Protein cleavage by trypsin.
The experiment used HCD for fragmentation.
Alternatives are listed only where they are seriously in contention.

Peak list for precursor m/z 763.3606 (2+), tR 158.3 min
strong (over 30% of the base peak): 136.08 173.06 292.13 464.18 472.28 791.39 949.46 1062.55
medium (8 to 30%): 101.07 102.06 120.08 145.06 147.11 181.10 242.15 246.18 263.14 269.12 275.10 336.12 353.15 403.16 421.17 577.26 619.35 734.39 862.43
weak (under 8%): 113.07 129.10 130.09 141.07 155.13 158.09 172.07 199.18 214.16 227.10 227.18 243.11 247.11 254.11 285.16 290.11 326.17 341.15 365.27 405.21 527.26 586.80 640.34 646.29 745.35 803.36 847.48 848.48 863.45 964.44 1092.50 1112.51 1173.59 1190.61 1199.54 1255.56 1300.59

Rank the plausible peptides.
[+43.0058]-EYQISAGDFPEVK, 99%

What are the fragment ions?
  147.11 y1+
  246.18 y2+
  472.28 y4+
  619.35 y5+
  791.39 y7+
  862.43 y8+
  949.46 y9+
  1062.55 y10+
  1190.61 y11+
  173.06 b1+
  336.12 b2+
  464.18 b3+
  577.26 b4+
  129.10 y1-H2O+
  130.09 y1-NH3+
  1173.59 y11-NH3+
  586.80 y11-H2O++
  646.29 b5-H2O+
  145.06 a1+
  214.16 int. QI-CO
  227.10 int. PE
  242.15 int. QI
  292.13 int. YQ
  326.17 int. PEV
  405.21 int. YQI
  101.07 immonium Q
  102.06 immonium E
  120.08 immonium F
  136.08 immonium Y

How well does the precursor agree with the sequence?
Since the calculated m/z is 763.3621, the error works out to -2.0 ppm.

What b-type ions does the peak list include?
b1, b2, b3 and b4.

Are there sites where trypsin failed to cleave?
No, none.

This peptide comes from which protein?
EH domain-containing protein 4 (EHD4, Q9H223), residues 348 to 360.